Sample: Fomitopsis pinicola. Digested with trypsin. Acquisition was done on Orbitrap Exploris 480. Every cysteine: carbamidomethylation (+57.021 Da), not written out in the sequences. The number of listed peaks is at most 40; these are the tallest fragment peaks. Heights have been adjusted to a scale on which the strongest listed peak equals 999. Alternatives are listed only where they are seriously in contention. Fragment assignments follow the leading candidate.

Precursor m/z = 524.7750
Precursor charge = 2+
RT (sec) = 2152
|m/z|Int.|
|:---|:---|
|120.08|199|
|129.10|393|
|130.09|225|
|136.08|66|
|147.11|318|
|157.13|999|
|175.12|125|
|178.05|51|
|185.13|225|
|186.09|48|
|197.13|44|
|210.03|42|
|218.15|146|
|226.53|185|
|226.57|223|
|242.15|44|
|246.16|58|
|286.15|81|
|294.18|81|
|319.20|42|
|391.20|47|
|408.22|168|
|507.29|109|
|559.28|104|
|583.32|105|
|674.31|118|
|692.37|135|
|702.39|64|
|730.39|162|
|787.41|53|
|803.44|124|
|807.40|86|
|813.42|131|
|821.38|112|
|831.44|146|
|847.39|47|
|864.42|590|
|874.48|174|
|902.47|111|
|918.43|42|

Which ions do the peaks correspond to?
147.11 -> y1, 294.18 -> y2, 408.22 -> y3, 507.29 -> y4, 692.37 -> y6, 807.40 -> y7, 864.42 -> y8, 185.13 -> b2, 242.15 -> b3, 129.10 -> y1-H2O, 130.09 -> y1-NH3, 391.20 -> y3-NH3, 847.39 -> y8-NH3, 157.13 -> a2, 186.09 -> int. GQ, 120.08 -> Imm-F

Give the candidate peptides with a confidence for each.
ALGDGQVNFK (99%)

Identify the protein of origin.
Xylose isomerase-like TIM barrel domain-containing protein (FOMPIDRAFT_1039998, S8EI03, Fomitopsis schrenkii), residues 275 to 284.